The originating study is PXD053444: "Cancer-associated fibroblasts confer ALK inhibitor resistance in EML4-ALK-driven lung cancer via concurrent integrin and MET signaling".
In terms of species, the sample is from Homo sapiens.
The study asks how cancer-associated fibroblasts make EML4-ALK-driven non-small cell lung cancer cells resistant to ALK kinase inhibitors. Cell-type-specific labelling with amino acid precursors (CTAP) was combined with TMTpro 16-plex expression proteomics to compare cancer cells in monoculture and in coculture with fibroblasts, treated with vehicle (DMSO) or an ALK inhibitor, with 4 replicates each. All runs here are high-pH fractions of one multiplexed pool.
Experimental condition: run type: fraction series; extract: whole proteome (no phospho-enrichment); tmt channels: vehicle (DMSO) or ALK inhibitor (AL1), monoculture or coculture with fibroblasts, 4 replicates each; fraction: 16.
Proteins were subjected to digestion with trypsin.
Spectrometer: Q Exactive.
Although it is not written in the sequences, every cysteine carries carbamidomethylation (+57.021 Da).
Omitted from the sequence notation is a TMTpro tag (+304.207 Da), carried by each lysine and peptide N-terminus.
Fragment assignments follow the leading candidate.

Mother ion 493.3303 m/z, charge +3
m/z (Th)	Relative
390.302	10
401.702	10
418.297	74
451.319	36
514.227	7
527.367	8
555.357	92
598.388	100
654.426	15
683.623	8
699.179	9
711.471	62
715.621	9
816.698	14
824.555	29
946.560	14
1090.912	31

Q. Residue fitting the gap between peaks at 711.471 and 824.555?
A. The peaks are 113.084 apart, matching leucine or isoleucine (L/I) with residue mass 113.084.

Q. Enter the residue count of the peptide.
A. It has 7 residues.

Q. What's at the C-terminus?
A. K (lysine).

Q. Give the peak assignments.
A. 451.319 [y1 +K] | 598.388 [y2 +F] | 711.471 [y3 +L] | 824.555 [y4 +L] | 418.297 [b1 +L] | 555.357 [b2 +H] | 654.426 [b3 +V] | 390.302 [a1] | 527.367 [a2]

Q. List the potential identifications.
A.
- LHVLLFK 0.99

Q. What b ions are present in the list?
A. b1, b2 and b3.

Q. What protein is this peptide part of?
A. Caveolae-associated protein 3 (CAVIN3, Q969G5), residues 122 to 128.